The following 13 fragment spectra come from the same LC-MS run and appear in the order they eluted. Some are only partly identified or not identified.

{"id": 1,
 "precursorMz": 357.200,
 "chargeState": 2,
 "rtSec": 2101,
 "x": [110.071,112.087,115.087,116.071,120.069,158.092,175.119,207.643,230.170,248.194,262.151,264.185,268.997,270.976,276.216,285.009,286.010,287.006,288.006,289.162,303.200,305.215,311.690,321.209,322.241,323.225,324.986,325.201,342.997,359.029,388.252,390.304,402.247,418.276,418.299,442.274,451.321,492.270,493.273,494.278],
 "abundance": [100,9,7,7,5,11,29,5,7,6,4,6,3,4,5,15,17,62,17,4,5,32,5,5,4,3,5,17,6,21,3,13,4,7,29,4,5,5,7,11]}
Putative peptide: no peptide assigned

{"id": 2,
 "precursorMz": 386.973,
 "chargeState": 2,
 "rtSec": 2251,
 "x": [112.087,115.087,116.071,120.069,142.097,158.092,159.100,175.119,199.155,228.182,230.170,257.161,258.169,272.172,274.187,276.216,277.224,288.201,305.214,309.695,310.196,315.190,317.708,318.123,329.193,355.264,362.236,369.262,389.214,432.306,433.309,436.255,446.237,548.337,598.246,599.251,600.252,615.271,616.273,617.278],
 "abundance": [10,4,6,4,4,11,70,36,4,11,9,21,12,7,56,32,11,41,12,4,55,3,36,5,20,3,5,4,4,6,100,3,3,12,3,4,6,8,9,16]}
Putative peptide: none found

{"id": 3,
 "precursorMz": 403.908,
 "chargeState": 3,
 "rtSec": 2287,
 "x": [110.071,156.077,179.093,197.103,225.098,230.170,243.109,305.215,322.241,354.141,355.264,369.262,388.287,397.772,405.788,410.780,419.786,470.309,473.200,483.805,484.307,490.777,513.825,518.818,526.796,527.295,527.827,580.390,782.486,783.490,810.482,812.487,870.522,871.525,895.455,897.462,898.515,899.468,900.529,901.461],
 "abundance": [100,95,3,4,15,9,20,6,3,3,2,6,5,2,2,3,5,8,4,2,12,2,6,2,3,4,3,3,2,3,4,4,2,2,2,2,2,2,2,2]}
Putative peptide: none found

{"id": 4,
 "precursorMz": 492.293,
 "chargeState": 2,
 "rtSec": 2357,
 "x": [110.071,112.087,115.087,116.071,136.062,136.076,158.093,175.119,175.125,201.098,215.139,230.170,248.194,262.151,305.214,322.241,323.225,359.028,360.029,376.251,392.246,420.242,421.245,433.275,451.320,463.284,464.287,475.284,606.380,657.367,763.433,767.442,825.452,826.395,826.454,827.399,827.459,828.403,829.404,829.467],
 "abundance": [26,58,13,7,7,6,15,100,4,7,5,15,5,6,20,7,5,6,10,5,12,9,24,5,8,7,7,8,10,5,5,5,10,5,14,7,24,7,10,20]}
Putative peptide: unknown

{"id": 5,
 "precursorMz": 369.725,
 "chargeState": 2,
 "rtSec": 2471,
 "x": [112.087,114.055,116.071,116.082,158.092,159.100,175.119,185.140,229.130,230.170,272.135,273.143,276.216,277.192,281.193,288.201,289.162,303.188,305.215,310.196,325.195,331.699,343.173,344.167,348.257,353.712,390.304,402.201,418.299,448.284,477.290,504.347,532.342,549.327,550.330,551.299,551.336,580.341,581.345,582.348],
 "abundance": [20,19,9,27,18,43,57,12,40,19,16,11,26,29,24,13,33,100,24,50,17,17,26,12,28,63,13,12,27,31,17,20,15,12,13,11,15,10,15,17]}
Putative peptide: unknown

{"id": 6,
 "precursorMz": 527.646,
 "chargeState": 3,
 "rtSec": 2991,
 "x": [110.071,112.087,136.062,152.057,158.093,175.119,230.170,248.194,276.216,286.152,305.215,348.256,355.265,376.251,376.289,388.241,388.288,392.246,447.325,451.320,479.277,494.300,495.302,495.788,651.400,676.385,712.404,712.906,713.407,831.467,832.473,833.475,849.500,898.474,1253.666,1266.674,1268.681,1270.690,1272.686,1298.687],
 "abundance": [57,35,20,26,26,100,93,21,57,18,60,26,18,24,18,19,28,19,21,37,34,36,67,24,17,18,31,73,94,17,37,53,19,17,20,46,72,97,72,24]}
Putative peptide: [+304.2071]-SSPRPTAEK[+304.2071]
Chance of being right: 0.80
What each peak is:
ion	m/z
imm(R-NH3)	112.09
intact tag	305.22
b1	392.25
y1	451.32
b2	479.28
y6-H2O(2+)	494.30
y3	651.40
y5-NH3	832.47
y5	849.50

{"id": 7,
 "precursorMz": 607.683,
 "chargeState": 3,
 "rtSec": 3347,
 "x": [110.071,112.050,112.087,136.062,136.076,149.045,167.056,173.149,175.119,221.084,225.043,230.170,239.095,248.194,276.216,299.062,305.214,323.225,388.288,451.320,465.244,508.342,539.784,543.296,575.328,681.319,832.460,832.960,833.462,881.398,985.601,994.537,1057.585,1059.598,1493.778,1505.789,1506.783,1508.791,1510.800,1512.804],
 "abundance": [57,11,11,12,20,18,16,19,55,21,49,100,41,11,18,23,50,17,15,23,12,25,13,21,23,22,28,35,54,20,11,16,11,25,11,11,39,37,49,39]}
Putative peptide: [+304.2071]-C[+57.0215]TDAEK[+304.2071]GK[+304.2071]
Chance of being right: 0.90
PTMs: a TMTpro tag on the N-terminus, carbamidomethylation on C1, a TMTpro tag on K6 and a TMTpro tag on K8
Species: Homo sapiens
Residues whose order the peaks leave open: T2-D3, A4-E5
What each peak is:
ion	m/z
intact tag	305.21
y1	451.32
b1	465.24
y2	508.34
b3	681.32
b5	881.40

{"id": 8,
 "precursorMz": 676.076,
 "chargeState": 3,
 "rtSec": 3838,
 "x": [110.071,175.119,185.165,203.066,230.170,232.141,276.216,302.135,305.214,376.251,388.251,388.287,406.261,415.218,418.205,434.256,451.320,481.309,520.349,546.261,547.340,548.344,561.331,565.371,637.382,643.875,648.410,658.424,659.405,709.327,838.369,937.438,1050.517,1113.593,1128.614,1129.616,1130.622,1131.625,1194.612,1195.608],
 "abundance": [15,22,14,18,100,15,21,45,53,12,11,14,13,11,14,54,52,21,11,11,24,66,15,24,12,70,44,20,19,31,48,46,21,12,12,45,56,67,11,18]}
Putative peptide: none found

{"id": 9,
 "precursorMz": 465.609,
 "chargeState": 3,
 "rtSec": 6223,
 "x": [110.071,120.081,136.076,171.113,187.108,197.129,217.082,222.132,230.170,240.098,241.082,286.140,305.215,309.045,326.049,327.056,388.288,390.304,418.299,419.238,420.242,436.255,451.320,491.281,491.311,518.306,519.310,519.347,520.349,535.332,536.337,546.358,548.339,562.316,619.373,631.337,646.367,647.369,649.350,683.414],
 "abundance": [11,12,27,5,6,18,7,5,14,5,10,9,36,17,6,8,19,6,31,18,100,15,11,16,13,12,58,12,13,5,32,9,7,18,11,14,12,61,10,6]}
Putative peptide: unassigned

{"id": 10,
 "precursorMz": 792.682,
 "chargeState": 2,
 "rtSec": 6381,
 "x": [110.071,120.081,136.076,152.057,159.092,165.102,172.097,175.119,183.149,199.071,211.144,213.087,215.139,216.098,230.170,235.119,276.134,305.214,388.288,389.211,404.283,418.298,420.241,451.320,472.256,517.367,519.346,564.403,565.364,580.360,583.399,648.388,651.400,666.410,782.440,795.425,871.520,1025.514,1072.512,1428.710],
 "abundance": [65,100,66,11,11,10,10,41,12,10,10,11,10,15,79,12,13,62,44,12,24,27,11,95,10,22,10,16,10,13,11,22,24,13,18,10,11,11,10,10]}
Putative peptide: not identified

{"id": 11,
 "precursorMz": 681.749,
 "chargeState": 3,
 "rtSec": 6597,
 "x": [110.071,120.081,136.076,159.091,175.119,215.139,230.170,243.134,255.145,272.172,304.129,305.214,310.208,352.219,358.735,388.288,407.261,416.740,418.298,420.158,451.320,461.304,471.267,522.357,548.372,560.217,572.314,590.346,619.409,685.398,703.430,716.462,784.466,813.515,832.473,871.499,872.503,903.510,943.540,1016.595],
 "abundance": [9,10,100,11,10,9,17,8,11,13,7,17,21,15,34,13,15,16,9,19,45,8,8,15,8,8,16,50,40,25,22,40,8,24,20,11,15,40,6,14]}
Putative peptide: none found

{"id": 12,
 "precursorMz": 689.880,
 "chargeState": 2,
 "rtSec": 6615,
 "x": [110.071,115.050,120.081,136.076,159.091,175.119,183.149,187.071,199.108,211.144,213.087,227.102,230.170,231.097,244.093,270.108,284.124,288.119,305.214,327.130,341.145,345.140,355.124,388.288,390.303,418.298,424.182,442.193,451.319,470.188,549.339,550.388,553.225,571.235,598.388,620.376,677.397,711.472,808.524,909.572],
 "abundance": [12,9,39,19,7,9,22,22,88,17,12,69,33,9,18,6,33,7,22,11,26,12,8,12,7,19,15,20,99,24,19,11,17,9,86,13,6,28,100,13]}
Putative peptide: unidentified

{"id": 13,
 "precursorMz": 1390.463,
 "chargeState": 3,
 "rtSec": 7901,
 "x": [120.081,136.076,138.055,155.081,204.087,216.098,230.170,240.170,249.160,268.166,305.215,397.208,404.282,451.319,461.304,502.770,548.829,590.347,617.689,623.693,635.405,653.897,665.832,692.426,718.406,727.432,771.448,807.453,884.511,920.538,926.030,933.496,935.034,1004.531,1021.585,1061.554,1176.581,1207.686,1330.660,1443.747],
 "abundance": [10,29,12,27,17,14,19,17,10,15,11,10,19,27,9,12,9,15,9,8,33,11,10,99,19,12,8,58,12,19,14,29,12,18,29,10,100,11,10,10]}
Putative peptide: unidentified

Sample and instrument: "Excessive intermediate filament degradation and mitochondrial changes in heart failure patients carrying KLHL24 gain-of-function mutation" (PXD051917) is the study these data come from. The biological source of the sample is Homo sapiens. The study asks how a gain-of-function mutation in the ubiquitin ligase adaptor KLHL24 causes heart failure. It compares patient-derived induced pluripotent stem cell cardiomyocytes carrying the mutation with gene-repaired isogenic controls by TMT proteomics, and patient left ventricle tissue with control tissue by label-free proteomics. Proteins were subjected to digestion with trypsin. Instrument: Orbitrap Exploris 480; fragmentation: HCD.